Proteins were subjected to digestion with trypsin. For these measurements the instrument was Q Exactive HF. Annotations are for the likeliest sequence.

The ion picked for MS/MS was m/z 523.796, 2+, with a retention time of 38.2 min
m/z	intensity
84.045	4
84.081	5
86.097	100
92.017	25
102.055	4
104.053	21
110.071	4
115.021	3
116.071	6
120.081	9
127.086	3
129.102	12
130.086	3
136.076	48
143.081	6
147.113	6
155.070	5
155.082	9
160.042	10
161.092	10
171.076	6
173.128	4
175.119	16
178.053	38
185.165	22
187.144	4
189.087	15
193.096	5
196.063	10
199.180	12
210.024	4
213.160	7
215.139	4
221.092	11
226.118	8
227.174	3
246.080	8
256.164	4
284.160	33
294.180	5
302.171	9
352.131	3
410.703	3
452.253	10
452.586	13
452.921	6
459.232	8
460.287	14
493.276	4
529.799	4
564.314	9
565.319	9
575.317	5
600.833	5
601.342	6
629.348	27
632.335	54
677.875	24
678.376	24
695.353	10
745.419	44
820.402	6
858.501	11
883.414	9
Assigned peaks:
L/I immonium: 86.097
y(6)+: 632.335
y(7)+: 745.419
b(3)-H2O+: 284.160
y(1)+: 175.119
b(2)+: 189.087
y(4)+: 460.287
y(8)+: 858.501
a(2)+: 161.092
b(3)+: 302.171
b(2)-H2O+: 171.076
y(5)+: 575.317
Sequences that fit:
1. STIIGDTLAR 99%
PTMs: none; Explained intensity: 38%; Precursor neutral mass: 1045.577 Da; Residues whose order the peaks leave open: S1-T2, T7-A9